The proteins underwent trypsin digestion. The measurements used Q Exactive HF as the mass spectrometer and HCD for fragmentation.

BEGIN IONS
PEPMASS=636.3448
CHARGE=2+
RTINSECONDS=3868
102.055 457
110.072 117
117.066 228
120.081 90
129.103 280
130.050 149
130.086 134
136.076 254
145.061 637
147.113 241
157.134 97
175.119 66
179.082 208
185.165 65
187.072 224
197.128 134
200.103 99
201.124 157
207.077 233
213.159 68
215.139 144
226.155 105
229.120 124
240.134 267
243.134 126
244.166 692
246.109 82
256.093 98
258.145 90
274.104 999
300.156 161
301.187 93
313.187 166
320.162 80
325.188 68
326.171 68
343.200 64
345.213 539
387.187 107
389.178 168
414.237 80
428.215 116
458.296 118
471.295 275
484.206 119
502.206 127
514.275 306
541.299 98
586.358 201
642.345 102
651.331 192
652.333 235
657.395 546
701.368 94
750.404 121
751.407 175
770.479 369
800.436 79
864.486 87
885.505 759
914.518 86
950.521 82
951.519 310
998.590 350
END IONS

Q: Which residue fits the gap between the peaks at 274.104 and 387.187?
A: They sit 113.083 apart, and that matches leucine or isoleucine (L/I) (residue mass 113.084).

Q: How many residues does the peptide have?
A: The peptide is 12 residues long.

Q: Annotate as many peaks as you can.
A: 147.11 y(1) +K | 244.17 y(2) +P | 345.21 y(3) +T | 458.30 y(4) +I | 586.36 y(5) +Q | 657.40 y(6) +A | 770.48 y(7) +L | 885.51 y(8) +D | 998.59 y(9) +L | 145.06 b(2) +SG | 274.10 b(3) +E | 387.19 b(4) +L | 129.10 y(1)-18 | 130.09 y(1)-17 | 226.16 y(2)-18 | 256.09 b(3)-18 | 484.21 b(5)-18 | 117.07 a(2) | 246.11 a(3) | 187.07 internal-GE | 197.13 internal-IT-18 | 200.10 internal-AQ | 201.12 internal-LD-28 | 215.14 internal-IT | 229.12 internal-LD | 243.13 internal-EL | 300.16 internal-GEL | 313.19 internal-LAQ | 325.19 internal-QIT-18 | 343.20 internal-QIT | 414.24 internal-AQIT | 428.22 internal-DLAQ | 102.06 immonium E

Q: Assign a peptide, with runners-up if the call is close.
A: SGELDLAQITPK (very strong)